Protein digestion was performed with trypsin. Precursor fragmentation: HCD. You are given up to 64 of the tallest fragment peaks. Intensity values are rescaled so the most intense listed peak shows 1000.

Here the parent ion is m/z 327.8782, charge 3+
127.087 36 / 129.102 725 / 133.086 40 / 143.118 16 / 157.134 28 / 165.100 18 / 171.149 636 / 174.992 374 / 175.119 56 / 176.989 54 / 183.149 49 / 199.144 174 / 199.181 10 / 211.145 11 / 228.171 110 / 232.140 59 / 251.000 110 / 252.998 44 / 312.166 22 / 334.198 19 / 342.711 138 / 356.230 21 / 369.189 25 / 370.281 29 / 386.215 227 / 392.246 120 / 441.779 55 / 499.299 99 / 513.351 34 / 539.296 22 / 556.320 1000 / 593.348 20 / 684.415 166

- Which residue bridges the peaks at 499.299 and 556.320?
  A residue mass of 57.021, that of glycine (G), matches the observed gap of 57.021.

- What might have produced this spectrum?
  VVVKGLGPGR
Posterior probability: 99%

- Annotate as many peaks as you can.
  * 165.100 = y3^2+
* 171.149 = a2
* 175.119 = y1
* 199.144 = b2
* 228.171 = int VK
* 232.140 = y2
* 312.166 = y3-NH3
* 334.198 = y7-NH3^2+
* 342.711 = y7^2+
* 356.230 = int KGLG
* 369.189 = y4-NH3
* 386.215 = y4
* 392.246 = y8^2+
* 441.779 = y9^2+
* 499.299 = y5
* 539.296 = y6-NH3
* 556.320 = y6
* 684.415 = y7

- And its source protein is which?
  Small ribosomal subunit protein uS11m (MRPS11, P82912), residues 149 to 158.

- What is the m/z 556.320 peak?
  mz=556.320; ion=y6; description=the last 6 residues (GLGPGR), charge 1+